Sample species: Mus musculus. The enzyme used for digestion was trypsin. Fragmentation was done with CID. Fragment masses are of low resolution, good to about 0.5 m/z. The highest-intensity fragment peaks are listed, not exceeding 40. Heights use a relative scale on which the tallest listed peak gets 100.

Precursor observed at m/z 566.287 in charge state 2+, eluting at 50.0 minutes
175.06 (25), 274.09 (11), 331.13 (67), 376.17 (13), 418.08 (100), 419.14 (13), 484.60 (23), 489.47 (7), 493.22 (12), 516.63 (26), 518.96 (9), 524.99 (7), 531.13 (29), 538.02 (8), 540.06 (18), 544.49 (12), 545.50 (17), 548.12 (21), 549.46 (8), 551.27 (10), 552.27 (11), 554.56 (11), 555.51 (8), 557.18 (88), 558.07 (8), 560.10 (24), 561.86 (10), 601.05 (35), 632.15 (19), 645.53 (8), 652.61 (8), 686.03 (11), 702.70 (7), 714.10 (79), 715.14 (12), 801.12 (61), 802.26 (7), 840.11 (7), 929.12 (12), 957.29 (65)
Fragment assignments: 175.06 y1, 274.09 y2, 331.13 y3, 418.08 y4, 531.13 y5, 601.05 b3, 714.10 b4, 801.12 b5, 957.29 b7, 840.11 b6-H2O, 557.18 parent-H2O++, 419.14 y4 iso1, 715.14 b4 iso1, 802.26 b5 iso1
First choice: [+229.1629]-YGC[+47.9847]LSGVR [85%]
PTMs: a TMT 6/10/11-plex tag on the N-terminus and trioxidation on C3
Elemental formula: C44[13C]4H79N12[15N]O16S
Matched intensity: 65%
Protein: Protein RCC2 (Rcc2, Q8BK67)
Residues: 140-147
Observed mass: 1130.559 Da
Residues the ladder does not order: Y1-C3